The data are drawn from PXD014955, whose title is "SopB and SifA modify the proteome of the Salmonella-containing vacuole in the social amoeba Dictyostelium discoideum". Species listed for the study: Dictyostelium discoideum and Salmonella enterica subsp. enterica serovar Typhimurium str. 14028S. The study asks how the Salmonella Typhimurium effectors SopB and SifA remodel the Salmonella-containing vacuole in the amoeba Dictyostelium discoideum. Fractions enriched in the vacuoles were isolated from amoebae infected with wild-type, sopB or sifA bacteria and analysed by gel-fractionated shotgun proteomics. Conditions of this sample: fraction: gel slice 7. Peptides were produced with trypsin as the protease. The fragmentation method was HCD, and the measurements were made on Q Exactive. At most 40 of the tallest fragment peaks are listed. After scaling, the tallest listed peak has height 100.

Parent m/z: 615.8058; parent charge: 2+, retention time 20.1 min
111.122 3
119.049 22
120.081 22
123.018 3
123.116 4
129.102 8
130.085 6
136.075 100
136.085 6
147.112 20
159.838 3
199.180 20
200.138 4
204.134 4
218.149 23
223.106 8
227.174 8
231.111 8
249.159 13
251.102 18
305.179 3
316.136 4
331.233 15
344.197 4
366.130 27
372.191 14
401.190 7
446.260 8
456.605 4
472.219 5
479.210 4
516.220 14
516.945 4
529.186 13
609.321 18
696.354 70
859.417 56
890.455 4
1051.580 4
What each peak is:
m/z 147.112: y1 +K
m/z 218.149: y2 +A
m/z 331.233: y3 +L
m/z 446.260: y4 +D
m/z 609.321: y5 +Y
m/z 696.354: y6 +S
m/z 859.417: y7 +Y
m/z 372.191: b3 +[Gln->pyro-Glu]-QFI
m/z 129.102: y1-H2O
m/z 130.085: y1-NH3
m/z 200.138: y2-H2O
m/z 231.111: a2
m/z 344.197: a3
m/z 223.106: int. YS-CO
m/z 251.102: int. YS
m/z 366.130: int. SYD
m/z 479.210: int. SYDL
m/z 120.081: Imm-F
m/z 136.075: Imm-Y
Best candidate: [Gln->pyro-Glu]-QFIYSYDLAK [very strong, 99%]
Calculated monoisotopic mass: 1229.5968 Da
Share of listed intensity explained: 74%
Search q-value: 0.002
Protein match: GDP-L-fucose synthase (ger, Q55C77)
Observed mass: 1229.597 Da